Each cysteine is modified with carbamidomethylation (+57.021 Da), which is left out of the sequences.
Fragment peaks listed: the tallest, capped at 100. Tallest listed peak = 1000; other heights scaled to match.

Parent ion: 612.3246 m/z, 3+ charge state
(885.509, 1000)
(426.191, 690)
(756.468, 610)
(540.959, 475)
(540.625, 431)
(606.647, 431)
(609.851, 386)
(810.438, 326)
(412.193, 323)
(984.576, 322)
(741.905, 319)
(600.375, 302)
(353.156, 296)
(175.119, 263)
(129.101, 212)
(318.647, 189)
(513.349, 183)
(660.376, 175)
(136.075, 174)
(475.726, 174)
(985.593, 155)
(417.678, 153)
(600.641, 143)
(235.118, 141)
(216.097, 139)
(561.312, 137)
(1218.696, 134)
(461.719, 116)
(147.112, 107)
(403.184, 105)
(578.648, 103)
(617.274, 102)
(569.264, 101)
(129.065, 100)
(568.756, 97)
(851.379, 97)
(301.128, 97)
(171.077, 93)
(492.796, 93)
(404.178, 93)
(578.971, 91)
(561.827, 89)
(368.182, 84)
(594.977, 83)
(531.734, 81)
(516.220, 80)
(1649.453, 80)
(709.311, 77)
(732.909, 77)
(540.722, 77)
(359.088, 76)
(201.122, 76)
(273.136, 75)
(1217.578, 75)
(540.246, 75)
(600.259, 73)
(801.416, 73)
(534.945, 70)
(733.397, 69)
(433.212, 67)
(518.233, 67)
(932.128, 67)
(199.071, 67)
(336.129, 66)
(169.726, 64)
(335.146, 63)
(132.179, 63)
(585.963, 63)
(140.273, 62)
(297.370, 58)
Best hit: TNHYTPHVEGVSPLKR, 0.99
Chemical formula: C81H127N25O24
Calculated monoisotopic mass: 1833.9486 Da
Error: +1.8 ppm
Cleavages seen: 11 of 15
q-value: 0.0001
From protein: Putative H/ACA ribonucleoprotein complex subunit 4 (dkc-1, O17919)
Location: 54-69
Measured neutral mass: 1833.952 Da
Residues whose order the peaks leave open: T1-N2, P6-H7, P13-K15
What each peak is:
ion	m/z
y8	885.509
b7++	426.191
y7	756.468
y14+++ M+1	540.959
y14+++	540.625
p-NH3+++	606.647
y11++	609.851
y14++	810.438
y9	984.576
y13++	741.905
y5	600.375
b3	353.156
y1	175.119
y4	513.349
y12++	660.376
Imm-Y	136.075
b8++	475.726
b7-NH3++	417.678
internal-PH	235.118
b2	216.097
y11	1218.696
b5	617.274
b10++	568.756
b7	851.379
internal-HY	301.128
y9++	492.796
b9-NH3++	531.734
b4	516.220
y13-H2O++	732.909
internal-HY-CO	273.136
b11-H2O	1217.578
b9++	540.246
y14-H2O++	801.416
y13-NH3++	733.397
b2-NH3	199.071
b3-NH3	336.129
b3-H2O	335.146

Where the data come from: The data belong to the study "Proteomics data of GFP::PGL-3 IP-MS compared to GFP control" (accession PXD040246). Origin (species): Caenorhabditis elegans. Sample conditions: material: embryos; treatment: heat stress (26 °C); extract: GFP-Trap immunoprecipitation. Enzymatic digestion was performed using trypsin. Spectra were recorded on Orbitrap Exploris 480 using HCD fragmentation.